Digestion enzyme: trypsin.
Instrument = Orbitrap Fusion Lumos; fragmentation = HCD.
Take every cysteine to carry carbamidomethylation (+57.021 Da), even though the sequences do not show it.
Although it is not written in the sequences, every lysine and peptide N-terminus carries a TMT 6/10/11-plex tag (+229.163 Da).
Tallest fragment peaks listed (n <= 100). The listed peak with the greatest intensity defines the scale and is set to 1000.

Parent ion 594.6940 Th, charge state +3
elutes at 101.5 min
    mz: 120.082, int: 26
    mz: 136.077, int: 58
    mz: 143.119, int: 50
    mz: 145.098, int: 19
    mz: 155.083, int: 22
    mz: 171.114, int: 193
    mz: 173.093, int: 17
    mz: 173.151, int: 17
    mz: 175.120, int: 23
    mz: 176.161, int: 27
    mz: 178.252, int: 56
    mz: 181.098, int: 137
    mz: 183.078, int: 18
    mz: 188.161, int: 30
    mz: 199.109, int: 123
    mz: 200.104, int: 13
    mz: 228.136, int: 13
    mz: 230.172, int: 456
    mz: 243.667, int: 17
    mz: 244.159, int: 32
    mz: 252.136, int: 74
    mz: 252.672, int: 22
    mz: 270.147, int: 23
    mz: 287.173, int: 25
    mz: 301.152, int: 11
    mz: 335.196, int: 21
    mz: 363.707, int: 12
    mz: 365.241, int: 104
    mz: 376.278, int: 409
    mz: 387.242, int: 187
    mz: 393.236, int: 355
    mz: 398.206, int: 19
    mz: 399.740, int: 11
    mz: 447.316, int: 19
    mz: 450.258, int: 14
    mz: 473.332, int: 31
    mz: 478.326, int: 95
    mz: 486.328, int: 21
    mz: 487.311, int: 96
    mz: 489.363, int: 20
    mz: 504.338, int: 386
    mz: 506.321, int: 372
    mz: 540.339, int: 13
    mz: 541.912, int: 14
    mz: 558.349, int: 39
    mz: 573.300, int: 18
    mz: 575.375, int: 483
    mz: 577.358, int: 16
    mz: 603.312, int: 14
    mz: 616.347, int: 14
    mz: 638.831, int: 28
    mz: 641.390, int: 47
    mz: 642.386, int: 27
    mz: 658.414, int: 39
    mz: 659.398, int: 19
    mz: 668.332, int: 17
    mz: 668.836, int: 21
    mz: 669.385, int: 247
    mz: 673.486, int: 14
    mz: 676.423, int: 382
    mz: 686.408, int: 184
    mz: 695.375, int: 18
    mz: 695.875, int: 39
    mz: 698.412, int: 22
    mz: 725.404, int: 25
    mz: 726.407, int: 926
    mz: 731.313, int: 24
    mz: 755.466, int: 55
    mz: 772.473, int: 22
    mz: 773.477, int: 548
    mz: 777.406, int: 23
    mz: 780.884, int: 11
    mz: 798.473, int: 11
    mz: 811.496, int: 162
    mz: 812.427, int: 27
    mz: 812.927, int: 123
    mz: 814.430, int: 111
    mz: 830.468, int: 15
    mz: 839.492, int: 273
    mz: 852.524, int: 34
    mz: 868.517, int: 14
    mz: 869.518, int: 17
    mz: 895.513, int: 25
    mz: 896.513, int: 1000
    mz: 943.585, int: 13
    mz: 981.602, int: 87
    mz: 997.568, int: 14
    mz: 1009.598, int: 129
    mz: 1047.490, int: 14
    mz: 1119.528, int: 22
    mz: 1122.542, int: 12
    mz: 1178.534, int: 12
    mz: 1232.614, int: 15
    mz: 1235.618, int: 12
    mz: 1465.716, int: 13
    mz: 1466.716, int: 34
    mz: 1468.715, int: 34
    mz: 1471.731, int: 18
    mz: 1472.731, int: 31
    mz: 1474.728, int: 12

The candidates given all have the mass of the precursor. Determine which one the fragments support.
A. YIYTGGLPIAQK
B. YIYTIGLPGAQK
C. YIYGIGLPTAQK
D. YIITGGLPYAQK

C, which is YIYGIGLPTAQK. Per candidate, the matched b and y ions number 8 for A, 7 for B, 15 for C and 6 for D.

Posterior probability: 99%
Ions assigned:
* 896.513 = b6
* 726.407 = b4
* 773.477 = y5
* 575.375 = y3
* 230.172 = whole tag
* 376.278 = y1
* 504.338 = y2
* 676.423 = y4
* 506.321 = b2
* 393.236 = b1
* 839.492 = b5
* 669.385 = b3
* 171.114 = int GI
* 387.242 = y5(2+)
* 811.496 = a5
* 181.098 = int PT-18
* 1009.598 = b7
* 199.109 = int PT
* 365.241 = a1
* 487.311 = y2-17
* 478.326 = a2
* 981.602 = a7
* 252.136 = int PTA-18
* 136.077 = imm. Y
* 755.466 = y5-18
* 143.119 = int GI-28
* 641.390 = a3
* 658.414 = y4-18
* 558.349 = y3-17
* 244.159 = y2-17(2+)
* 270.147 = int PTA
* 698.412 = a4
* 155.083 = int TA-18
* 252.672 = y2(2+)
* 486.328 = y2-18
* 398.206 = int PTAQ
* 659.398 = y4-17
* 145.098 = int TA-28
* 173.093 = int TA
* 868.517 = a6
* 943.585 = y7
* 228.136 = int GIG
* 200.104 = int AQ
* 301.152 = int TAQ